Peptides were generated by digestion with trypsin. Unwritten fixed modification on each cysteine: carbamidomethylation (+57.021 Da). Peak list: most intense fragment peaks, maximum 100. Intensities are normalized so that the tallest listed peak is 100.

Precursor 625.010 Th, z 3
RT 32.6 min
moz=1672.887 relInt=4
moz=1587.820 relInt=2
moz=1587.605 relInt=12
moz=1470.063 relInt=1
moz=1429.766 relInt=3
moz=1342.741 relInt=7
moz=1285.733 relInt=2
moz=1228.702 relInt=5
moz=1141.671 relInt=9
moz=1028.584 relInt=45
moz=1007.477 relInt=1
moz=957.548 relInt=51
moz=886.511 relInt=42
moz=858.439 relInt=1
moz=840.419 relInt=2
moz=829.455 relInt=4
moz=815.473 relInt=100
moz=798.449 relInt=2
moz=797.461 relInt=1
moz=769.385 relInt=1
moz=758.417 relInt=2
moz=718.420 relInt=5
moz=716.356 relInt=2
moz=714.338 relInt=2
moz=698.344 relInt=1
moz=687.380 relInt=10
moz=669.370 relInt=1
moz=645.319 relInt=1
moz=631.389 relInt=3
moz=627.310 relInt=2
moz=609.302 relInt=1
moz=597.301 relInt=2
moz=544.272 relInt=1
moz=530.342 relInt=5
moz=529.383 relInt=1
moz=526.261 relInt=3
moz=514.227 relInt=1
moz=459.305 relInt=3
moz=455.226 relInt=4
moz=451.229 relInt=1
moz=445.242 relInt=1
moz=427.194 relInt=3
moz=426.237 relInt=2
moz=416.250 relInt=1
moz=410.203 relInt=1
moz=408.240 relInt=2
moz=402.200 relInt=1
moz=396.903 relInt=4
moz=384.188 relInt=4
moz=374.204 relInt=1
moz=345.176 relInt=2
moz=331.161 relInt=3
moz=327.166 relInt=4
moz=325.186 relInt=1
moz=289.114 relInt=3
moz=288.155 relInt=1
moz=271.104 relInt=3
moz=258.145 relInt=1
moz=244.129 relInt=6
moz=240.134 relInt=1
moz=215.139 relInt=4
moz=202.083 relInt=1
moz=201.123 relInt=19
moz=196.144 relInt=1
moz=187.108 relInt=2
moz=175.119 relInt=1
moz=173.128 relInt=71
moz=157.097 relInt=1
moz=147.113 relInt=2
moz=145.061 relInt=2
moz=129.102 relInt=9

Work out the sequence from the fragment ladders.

For precursor m/z 625.010 and charge 3+: neutral mass 1872.008 Da.

We read the y series from the C-terminus, starting from water plus a proton (19.018):
y1 147.113: +128.095 = K
y? 459.305: +312.192 = perhaps R + R
y? 530.342: +71.037 = A
y? 631.389: +101.047 = T
y? 718.420: +87.031 = S
y? 815.473: +97.053 = P
y? 886.511: +71.038 = A
y? 957.548: +71.037 = A
y? 1028.584: +71.036 = A
y? 1141.671: +113.087 = L/I
y? 1228.702: +87.031 = S
y? 1285.733: +57.031 = G
y? 1342.741: +57.008 = G
y? 1429.766: +87.025 = S
y? 1672.887: +243.121 = possibly D + K, or R + S
Step from the final y ion to the whole peptide (MH+): 200.13 = possibly L/I + S, or T + V

b ladder as read from the N-terminus, with a proton (1.007) as the base:
b2 201.123: +200.116 = possibly L/I + S, or T + V
b3 288.155: +87.032 = S
b4 345.176: +57.021 = G
b? 645.319: +300.143 = residues left unassigned

Given the precursor mass, the b ion at 345.176 and the y ion at 1429.766 break bonds that are 99.08 apart: V

These singly charged ions give only part of the sequence: [gap 200.116]SGVSGGSLAAAPSTA[gap 312.192]K. Read L as L or I.

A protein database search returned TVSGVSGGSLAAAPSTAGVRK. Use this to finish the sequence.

- TV: calculated 200.116, observed 200.116
- GVR: calculated 312.191, observed 312.192
Total: 1872.006 Da calculated, 1872.008 Da from the precursor.

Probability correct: 0.99
Fragment matches: 129.10 (y_1-H2O) | 145.06 (internal SG) | 147.11 (y_1) | 157.10 (internal GV) | 173.13 (a_2) | 187.11 (internal VS) | 201.12 (b_2) | 202.08 (internal SGG) | 240.13 (internal AAP) | 244.13 (internal VSG) | 258.15 (internal GSL) | 288.16 (b_3) | 289.11 (internal SGGS) | 327.17 (b_4-H2O) | 331.16 (internal SGVS) | 345.18 (b_4) | 408.24 (y_8(2+)) | 426.24 (b_5-H2O) | 459.31 (y_4) | 530.34 (y_5) | 627.31 (b_8-H2O) | 631.39 (y_6) | 645.32 (b_8) | 714.34 (b_9-H2O) | 718.42 (y_7) | 797.46 (y_8-H2O) | 798.45 (y_8-NH3) | 815.47 (y_8) | 886.51 (y_9) | 957.55 (y_10) | 1028.58 (y_11) | 1141.67 (y_12) | 1228.70 (y_13) | 1285.73 (y_14) | 1342.74 (y_15) | 1429.77 (y_16) | 1672.89 (y_19)